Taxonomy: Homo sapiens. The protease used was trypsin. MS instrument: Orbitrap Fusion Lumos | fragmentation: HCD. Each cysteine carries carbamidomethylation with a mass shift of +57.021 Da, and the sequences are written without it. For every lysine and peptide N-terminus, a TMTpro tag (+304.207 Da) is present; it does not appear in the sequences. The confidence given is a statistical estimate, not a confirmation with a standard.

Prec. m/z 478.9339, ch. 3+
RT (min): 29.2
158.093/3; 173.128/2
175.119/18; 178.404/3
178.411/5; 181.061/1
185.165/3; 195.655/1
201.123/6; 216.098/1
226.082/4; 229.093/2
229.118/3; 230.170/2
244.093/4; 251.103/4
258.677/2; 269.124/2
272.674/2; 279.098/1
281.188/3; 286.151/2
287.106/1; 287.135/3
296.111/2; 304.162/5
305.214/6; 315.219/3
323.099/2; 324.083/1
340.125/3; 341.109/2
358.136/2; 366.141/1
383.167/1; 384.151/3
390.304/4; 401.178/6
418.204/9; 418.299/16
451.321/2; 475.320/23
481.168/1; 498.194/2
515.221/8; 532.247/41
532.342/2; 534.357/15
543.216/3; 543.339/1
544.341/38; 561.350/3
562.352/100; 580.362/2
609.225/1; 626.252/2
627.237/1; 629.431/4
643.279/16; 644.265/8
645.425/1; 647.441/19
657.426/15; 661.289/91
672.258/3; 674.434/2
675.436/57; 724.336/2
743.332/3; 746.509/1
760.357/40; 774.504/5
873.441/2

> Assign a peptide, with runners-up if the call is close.
LGSLVENNER (prob. 99%)

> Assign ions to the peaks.
| m/z | ion |
|---|---|
| 158.09 | y1-NH3 |
| 173.13 | int(SL-CO) |
| 175.12 | y1 |
| 201.12 | int(SL) |
| 216.10 | int(EN-CO) |
| 226.08 | int(EN-H2O) |
| 229.09 | int(NN) |
| 229.12 | int(VE) |
| 244.09 | int(EN) |
| 286.15 | y2-H2O |
| 287.14 | y2-NH3 |
| 304.16 | y2 |
| 305.21 | whole tag |
| 340.13 | int(ENN-H2O) |
| 358.14 | int(ENN) |
| 390.30 | a1 |
| 401.18 | y3-NH3 |
| 418.20 | y3 |
| 418.30 | b1 |
| 475.32 | b2 |
| 515.22 | y4-NH3 |
| 532.25 | y4 |
| 534.36 | a3 |
| 544.34 | b3-H2O |
| 562.35 | b3 |
| 643.28 | y5-H2O |
| 644.27 | y5-NH3 |
| 647.44 | a4 |
| 657.43 | b4-H2O |
| 661.29 | y5 |
| 675.44 | b4 |
| 743.33 | y6-NH3 |
| 746.51 | a5 |
| 760.36 | y6 |
| 774.50 | b5 |
| 873.44 | y7 |

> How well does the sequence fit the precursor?
Referenced to the computed m/z of 478.9339, the error is 0.0 ppm.

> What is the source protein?
Eukaryotic translation initiation factor 3 subunit C-like protein (EIF3CL, B5ME19), residues 864 to 873; number of other genes with the same peptide: 1.

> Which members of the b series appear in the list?
b1, b2, b3, b4 and b5.

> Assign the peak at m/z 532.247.
The peak at m/z 532.247 is assigned to y4, which represents the last 4 residues (NNER), charge 1+.